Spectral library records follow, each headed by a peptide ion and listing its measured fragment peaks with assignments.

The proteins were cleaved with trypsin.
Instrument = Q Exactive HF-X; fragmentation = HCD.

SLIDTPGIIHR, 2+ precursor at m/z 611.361
101.073: 61
104.055: 209
119.083: 94
120.083: 68
128.109: 199
129.104: 128
130.071: 127
130.088: 89
133.045: 181
136.078: 77
147.115: 181
173.131: 999 (a2)
175.092: 426
175.121: 137 (y1)
185.168: 75
187.146: 318
201.090: 61
201.126: 760 (b2)
203.088: 324
215.142: 112
216.101: 440
217.085: 62
229.122: 117
244.168: 140
258.148: 89
262.089: 103
275.175: 80
276.069: 248
300.922: 65
330.171: 75 (internal IDT)
343.148: 102
346.718: 130 (y6^2+)
367.205: 144
377.118: 183
388.257: 77
389.155: 115
397.245: 82 (y7^2+)
425.267: 77 (y3)
488.259: 69
501.347: 65
511.759: 136
537.309: 70
562.284: 120
616.358: 70
632.359: 63
634.364: 964
692.429: 704 (y6)
720.379: 90
747.451: 290
760.449: 77
761.455: 77
793.479: 263 (y7)
809.468: 65
842.485: 127
862.478: 407
888.505: 89
889.511: 190
906.485: 130
908.506: 443 (y8)
1018.558: 185
1021.593: 196 (y9)
1022.511: 472
1089.595: 79
1123.551: 112
Confidence: almost certain, 99%